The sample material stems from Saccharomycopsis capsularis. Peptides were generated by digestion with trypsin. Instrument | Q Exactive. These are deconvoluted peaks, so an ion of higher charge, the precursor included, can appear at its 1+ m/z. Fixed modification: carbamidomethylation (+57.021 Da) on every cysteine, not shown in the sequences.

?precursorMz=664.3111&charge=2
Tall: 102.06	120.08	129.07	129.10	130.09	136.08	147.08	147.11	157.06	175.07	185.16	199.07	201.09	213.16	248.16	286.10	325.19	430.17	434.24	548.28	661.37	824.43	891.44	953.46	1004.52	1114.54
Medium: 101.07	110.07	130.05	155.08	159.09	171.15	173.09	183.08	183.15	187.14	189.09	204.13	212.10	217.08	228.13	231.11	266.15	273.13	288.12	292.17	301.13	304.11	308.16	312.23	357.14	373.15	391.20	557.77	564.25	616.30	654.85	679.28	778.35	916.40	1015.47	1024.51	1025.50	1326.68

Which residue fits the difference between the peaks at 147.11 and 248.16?
Delta = 101.05; match: threonine (T) (residue mass 101.05).

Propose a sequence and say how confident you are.
1. SSEAEYLNWTK, 99%

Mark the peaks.
imm(E) = 102.06, y1-H2O = 129.10, y1-NH3 = 130.09, imm(Y) = 136.08, a2 = 147.08, y1 = 147.11, b2-H2O = 157.06, imm(W) = 159.09, b2 = 175.07, y2 = 248.16, b3-H2O = 286.10, int(SEA) = 288.12, b3 = 304.11, b4-H2O = 357.14, int(YLN) = 391.20, y3 = 434.24, y4 = 548.28, y5 = 661.37, y6 = 824.43, y7 = 953.46, y8 = 1024.51

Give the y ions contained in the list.
y1, y2, y3, y4, y5, y6, y7 and y8.

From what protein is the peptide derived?
Valine--tRNA ligase, mitochondrial (DASC09_010410, A0AAV5QGC9, Saccharomycopsis crataegensis), residues 537 to 547.